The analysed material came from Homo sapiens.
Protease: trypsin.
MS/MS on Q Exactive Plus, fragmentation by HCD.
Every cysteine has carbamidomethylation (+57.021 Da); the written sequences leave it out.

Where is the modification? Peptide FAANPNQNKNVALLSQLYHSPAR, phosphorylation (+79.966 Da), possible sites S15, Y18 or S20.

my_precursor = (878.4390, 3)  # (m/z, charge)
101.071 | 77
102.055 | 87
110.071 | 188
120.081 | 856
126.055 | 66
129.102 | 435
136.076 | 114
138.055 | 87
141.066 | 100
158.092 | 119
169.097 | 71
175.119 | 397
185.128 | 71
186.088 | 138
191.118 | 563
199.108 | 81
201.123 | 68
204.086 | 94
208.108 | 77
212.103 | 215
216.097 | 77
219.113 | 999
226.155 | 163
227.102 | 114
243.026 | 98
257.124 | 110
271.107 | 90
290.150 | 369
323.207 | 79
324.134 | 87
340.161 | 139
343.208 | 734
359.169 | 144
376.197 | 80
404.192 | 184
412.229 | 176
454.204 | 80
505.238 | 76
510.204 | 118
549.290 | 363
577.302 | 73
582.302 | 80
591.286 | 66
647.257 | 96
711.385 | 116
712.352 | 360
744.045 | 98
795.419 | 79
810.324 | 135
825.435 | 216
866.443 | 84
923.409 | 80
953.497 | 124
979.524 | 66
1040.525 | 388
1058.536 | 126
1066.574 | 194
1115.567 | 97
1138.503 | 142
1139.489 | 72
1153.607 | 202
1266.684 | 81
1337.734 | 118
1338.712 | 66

The location is S20: FAANPNQNKNVALLSQLYHS[Phospho]PAR. Modification at S20 explains y5^2 at 324.134, y4 at 510.204 and y5 at 647.257; modification at Y18 does not. y4 at 510.204, y5 at 647.257 and y6 at 810.324 can be matched with the modification on S20, but not with it on S15.

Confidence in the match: 99%
Fragment ions: 219.113: b2, 120.081: imm. F, 343.208: y3, 191.118: a2, 175.119: y1, 1040.525: y9-H3PO4, 290.150: b3, 549.290: y5-H3PO4, 712.352: y6-H3PO4, 825.435: y7-H3PO4, 212.103: internal NP, 1153.607: y10-H3PO4, 1066.574: y19-H3PO4^2, 110.071: imm. H, 404.192: b4, 412.229: y4-H3PO4, 1138.503: y9, 340.161: internal PNQ, 186.088: internal AN, 810.324: y6, 953.497: y8-H3PO4, 158.092: y1-NH3, 1337.734: y12-H3PO4, 510.204: y4, 136.076: imm. Y, 257.124: internal AAN, 1115.567: y19^2, 647.257: y5, 324.134: y5^2, 1266.684: y11-H3PO4, 923.409: y7, 582.302: internal PNQNK, 376.197: a4, 454.204: internal NPNQ, 101.071: imm. Q, 216.097: internal SQ, 577.302: y10-H3PO4^2, 185.128: internal AL, 169.097: internal PA, 201.123: internal LS, 591.286: b11-NH3^2